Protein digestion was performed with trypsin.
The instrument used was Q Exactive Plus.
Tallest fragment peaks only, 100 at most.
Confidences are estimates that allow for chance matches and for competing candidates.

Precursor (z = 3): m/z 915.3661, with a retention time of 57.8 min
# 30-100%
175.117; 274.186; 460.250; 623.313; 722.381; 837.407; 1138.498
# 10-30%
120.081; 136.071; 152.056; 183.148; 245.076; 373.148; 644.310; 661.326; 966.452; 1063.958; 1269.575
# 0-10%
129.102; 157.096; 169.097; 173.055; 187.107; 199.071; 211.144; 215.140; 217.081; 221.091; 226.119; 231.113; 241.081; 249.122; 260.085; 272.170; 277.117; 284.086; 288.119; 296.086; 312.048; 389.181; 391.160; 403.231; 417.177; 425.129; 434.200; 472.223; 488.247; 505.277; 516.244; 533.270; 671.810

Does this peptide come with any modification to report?
Yes, phosphorylation on S9.

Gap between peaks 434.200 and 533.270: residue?
The spacing of 99.070 matches valine (V), whose residue mass is 99.068.

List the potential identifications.
YGVNVQFES(ph)DEEEGDEDVYGEVR
Confidence in the match: almost certain

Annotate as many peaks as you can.
y1 175.117; y2 274.186; y3 403.231; y4 460.250; y5 623.313; y6 722.381; y7 837.407; y8 966.452; y10 1138.498; b2 221.091; b4 434.200; b5 533.270; b6 661.326; b4-NH3 417.177; b5-NH3 516.244; a5 505.277; internal GV-CO 129.102; internal GV 157.096; internal GD 173.055; internal DE-CO 217.081; internal DE 245.076; internal FE-CO 249.122; internal FE 277.117; imm(F) 120.081

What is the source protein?
U5 small nuclear ribonucleoprotein 200 kDa helicase (SNRNP200, O75643), residues 199 to 221.

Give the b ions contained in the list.
b2, b4, b5 and b6.

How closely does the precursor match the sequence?
By calculation the m/z is 915.3676, which means an error of -1.7 ppm.

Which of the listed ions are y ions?
y1, y2, y3, y4, y5, y6, y7, y8 and y10.